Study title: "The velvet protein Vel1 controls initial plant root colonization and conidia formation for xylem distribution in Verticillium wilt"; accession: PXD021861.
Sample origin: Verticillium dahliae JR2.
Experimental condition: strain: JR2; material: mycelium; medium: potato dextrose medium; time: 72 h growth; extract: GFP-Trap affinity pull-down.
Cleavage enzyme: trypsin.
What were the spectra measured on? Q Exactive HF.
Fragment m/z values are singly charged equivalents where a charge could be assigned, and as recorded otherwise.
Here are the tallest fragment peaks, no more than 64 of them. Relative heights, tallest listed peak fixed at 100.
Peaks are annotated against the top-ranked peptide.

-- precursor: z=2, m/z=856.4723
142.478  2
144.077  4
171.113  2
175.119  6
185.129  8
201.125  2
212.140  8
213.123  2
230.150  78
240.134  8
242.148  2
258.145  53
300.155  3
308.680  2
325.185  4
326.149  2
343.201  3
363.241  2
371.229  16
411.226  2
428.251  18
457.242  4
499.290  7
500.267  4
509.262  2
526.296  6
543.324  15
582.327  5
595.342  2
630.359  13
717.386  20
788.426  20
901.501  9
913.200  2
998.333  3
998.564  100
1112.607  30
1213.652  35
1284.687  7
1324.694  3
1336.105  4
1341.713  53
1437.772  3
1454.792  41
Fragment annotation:
mz,ion
175.119,y1 +R
543.324,y5
630.359,y6 +S
717.386,y7 +S
788.426,y8 +A
901.501,y9 +L
998.564,y10 +P
1112.607,y11 +N
1213.652,y12 +T
1284.687,y13 +A
1341.713,y14 +G
1454.792,y15 +L
258.145,b2 +[+57.0215]-SI
371.229,b3 +L
428.251,b4 +G
499.290,b5 +A
526.296,y5-NH3
1324.694,y14-NH3
1437.772,y15-NH3
240.134,b2-H2O
582.327,b6-H2O
230.150,a2
171.113,int. LG
185.129,int. LA
242.148,int. LGA
325.185,int. NPL
343.201,int. LGAT
Best candidate: [+57.0215]-SILGATNPLASSPGTIR
Match probability: 65%
Alternatives: none in contention